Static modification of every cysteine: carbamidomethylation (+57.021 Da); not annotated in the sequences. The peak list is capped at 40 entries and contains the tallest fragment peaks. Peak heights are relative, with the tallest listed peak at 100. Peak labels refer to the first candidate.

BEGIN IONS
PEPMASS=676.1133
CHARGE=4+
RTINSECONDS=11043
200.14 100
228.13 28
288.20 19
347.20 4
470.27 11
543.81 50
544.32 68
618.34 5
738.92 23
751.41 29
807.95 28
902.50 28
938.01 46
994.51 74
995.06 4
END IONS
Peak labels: 200.14 [a2] | 228.13 [b2] | 347.20 [y3] | 738.92 [y14^2+] | 902.50 [y17^2+] | 938.01 [y18^2+] | 994.51 [y10]
Peptide matches: {"NLGDVTNLANNVLQLKPHAAGVDTAR": "90%"}
Chemical formula: C115H193N37O38 | Calculated mass: 2700.4307 Da | Precursor error: -2.5 ppm | Cleavages seen: 6 of 25 | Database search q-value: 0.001 | From protein: VacJ lipoprotein (vacJ, Q88KX6) | Position in protein: 82-107 | Taxon: Pseudomonas putida | Stretches of unproven order: N1-L2, G3-L8, N10-V12, L13-K16, P17-D23, T24-R26

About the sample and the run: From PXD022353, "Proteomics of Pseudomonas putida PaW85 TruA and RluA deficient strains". This one is from Pseudomonas putida KT2440. The sample: strain: PaW85 (KT2440 isogenic); material: whole cells; genotype: wild type; medium: M9 glucose + casamino acids; time: mid-log phase. Protein digestion was performed with trypsin. Note that the instrument was LTQ Orbitrap XL.